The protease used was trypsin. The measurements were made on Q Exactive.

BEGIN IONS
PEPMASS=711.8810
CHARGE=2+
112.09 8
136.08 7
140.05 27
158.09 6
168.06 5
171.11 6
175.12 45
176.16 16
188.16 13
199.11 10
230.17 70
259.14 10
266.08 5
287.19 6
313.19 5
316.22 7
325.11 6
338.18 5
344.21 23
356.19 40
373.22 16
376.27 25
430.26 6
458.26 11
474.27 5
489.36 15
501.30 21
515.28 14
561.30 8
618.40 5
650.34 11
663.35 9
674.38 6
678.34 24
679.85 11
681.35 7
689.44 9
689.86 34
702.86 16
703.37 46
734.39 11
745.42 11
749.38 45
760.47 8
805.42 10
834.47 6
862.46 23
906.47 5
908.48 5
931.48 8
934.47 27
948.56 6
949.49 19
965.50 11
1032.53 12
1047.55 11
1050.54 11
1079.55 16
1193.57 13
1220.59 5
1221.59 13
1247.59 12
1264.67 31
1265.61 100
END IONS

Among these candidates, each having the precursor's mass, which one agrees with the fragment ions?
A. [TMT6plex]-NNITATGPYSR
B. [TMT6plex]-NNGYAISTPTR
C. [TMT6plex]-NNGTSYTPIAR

The answer is B, [TMT6plex]-NNGYAISTPTR. The number of matched b and y ions is 5 for A, 17 for B and 8 for C.

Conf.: 99%
Peak assignments: intact tag = 230.17, p-17^2+ = 703.37, y1 = 175.12, b5 = 749.38, y3-17 = 356.19, b4 = 678.34, b6 = 862.46, b1 = 344.21, b7 = 949.49, y3 = 373.22, y10 = 1079.55, b3 = 515.28, b8-18 = 1032.53, b8 = 1050.54, y9 = 965.50, b2 = 458.26, y7 = 745.42, a4 = 650.34, int TP = 199.11, y2-17 = 259.14, b7-18 = 931.48, y5 = 561.30, immonium R-17 = 112.09, immonium Y = 136.08, a1 = 316.22, int TP-28 = 171.11, y6 = 674.38, y1-17 = 158.09, a2 = 430.26, a6 = 834.47, y4 = 474.27, y8 = 908.48